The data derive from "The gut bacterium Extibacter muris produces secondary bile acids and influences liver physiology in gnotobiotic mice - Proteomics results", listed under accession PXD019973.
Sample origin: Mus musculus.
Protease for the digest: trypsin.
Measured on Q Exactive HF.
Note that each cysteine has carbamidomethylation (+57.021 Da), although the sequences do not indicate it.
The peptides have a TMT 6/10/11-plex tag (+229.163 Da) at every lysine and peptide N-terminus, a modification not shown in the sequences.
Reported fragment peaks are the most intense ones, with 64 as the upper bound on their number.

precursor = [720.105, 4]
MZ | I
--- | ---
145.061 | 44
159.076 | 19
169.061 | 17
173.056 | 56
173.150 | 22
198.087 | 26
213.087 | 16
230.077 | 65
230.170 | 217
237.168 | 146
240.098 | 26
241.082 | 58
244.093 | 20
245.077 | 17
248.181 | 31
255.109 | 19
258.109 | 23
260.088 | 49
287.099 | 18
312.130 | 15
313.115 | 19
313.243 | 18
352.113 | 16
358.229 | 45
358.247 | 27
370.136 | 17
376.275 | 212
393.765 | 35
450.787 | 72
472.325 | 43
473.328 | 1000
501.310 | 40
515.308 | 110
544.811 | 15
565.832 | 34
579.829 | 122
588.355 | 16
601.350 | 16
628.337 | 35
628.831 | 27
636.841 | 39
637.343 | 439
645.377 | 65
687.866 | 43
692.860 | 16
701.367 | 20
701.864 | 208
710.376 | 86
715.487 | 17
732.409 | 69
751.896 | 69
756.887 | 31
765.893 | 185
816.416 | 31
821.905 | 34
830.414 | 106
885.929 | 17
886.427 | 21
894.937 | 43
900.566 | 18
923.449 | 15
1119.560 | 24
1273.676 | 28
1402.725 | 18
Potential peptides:
* QKANEEDEQEEGGDGASGDPK (prob. 99%)
Modified residues: only the fixed ones
Theoretical neutral mass: 2876.3880 Da
Order not fixed by the main ion series: G13-A16
Fragment annotation:
* 473.33 = y2
* 637.34 = b7²⁺
* 230.17 = tag ion
* 376.28 = y1
* 701.86 = b8²⁺
* 765.89 = b9²⁺
* 237.17 = y2²⁺
* 579.83 = b6²⁺
* 515.31 = b5²⁺
* 830.41 = b10²⁺
* 450.79 = b4²⁺
* 732.41 = y5
* 230.08 = GGD internal
* 645.38 = y4
* 173.06 = GD internal
* 260.09 = SGD internal
* 358.23 = b1
* 145.06 = SG internal
* 894.94 = b11²⁺
* 393.77 = b3²⁺
* 628.34 = b7-H2O²⁺
* 821.91 = b10-NH3²⁺
* 756.89 = b9-H2O²⁺
* 1273.68 = b7
* 628.83 = b7-NH3²⁺
* 358.25 = b2²⁺
* 240.10 = EQ-H2O internal
* 258.11 = EQ internal
* 886.43 = b11-NH3²⁺
* 244.09 = NE internal
* 159.08 = AS internal
* 287.10 = GGDG internal
* 900.57 = b4
* 1402.73 = b8
* 245.08 = ED internal
* 715.49 = b2
* 885.93 = b11-H2O²⁺
* 692.86 = b8-H2O²⁺
* 213.09 = DP internal
* 588.36 = y3
* 923.45 = b12²⁺